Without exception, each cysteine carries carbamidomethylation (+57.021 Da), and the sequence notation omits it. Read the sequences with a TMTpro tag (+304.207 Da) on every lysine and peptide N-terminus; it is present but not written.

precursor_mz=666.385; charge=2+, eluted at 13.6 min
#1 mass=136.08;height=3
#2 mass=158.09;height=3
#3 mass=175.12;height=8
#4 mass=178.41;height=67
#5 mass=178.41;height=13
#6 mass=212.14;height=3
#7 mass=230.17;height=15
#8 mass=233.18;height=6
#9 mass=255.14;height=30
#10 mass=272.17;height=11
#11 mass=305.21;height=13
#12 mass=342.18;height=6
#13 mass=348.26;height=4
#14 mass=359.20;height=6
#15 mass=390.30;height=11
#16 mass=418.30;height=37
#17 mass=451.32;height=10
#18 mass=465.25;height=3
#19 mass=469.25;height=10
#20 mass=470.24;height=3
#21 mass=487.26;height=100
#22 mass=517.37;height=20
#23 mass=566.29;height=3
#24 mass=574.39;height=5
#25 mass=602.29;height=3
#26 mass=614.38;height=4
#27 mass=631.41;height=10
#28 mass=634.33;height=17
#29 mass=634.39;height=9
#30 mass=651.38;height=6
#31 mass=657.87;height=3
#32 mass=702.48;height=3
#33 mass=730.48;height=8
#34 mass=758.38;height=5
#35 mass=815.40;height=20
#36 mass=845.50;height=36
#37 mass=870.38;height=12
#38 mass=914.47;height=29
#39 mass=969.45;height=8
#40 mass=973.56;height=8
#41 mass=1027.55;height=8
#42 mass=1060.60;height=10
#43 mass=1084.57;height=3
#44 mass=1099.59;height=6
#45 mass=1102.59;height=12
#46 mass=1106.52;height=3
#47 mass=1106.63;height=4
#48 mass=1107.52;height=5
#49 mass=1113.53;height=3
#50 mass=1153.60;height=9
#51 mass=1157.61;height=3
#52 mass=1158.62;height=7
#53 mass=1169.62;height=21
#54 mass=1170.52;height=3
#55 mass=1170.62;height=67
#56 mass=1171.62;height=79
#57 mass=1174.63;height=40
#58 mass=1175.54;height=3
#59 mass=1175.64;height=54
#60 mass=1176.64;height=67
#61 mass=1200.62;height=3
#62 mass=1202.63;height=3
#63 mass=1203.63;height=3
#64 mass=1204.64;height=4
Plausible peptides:
  LVGGVDQSPR (0.99)
Explained intensity: 40% | Bond coverage: 9 of 9 | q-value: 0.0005 | Taxon: Homo sapiens | Precursor neutral mass: 1330.755 Da | Specificity: one end was not made by the enzyme | Residues whose order the peaks leave open: none
Peak assignments: 487.26 (y4), 418.30 (b1), 845.50 (b6), 255.14 (y2-NH3), 914.47 (y9), 815.40 (y8), 517.37 (b2), 305.21 (whole tag), 272.17 (y2), 390.30 (a1), 469.25 (y4-H2O), 631.41 (b4), 1060.60 (b8), 973.56 (b7), 730.48 (b5), 175.12 (y1), 342.18 (y3-NH3), 359.20 (y3), 574.39 (b3), 758.38 (y7), 702.48 (a5), 158.09 (y1-NH3), 470.24 (y4-NH3), 602.29 (y5), 657.87 (precursor-NH3^2+)

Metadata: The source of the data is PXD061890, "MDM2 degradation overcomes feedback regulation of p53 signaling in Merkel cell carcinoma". The material is from Homo sapiens. The proteins underwent trypsin digestion. Acquired on Orbitrap Fusion Lumos with HCD.